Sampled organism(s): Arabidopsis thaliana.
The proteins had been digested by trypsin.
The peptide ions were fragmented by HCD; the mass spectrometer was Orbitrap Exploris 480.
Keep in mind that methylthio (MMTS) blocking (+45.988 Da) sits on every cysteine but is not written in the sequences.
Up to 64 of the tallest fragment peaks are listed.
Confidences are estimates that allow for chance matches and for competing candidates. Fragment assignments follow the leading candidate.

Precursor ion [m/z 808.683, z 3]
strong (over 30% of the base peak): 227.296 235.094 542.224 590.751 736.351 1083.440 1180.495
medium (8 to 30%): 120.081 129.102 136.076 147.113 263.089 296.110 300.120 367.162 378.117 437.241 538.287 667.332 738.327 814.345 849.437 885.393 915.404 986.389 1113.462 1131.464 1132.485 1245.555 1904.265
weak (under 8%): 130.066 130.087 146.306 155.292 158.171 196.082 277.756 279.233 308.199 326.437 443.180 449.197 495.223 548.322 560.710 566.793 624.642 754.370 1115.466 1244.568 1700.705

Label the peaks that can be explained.
y1 +K = 147.11, y2 +C = 296.11, y3 +F = 443.18, y8 = 986.39, y9 +P = 1083.44, y9(2+) = 542.22, y10 +P = 1180.50, y10(2+) = 590.75, b2 +CL = 263.09, b3 +D = 378.12, b7 = 814.35, b8 +T = 915.40, b10 +ES = 1131.46, b11 +I = 1244.57, y1-18 = 129.10, y1-17 = 130.09, b10-18 = 1113.46, a2 = 235.09, int. PPL = 308.20, int. PPGD = 367.16, int. PPLE = 437.24, int. PPGDQ = 495.22, int. PPLET = 538.29, int. PPLETE = 667.33, imm(F) = 120.08

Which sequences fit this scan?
{"CLDPPLETESIPPGDQGWFCK": "99%"}

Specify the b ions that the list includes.
b2, b3, b7, b8, b10 and b11.

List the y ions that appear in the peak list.
y1, y2, y3, y8, y9 and y10.

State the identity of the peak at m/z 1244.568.
The peak at m/z 1244.568 belongs to b11, i.e. the first 11 residues (CLDPPLETESI), charge 1+.

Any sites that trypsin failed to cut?
Missed sites: 0.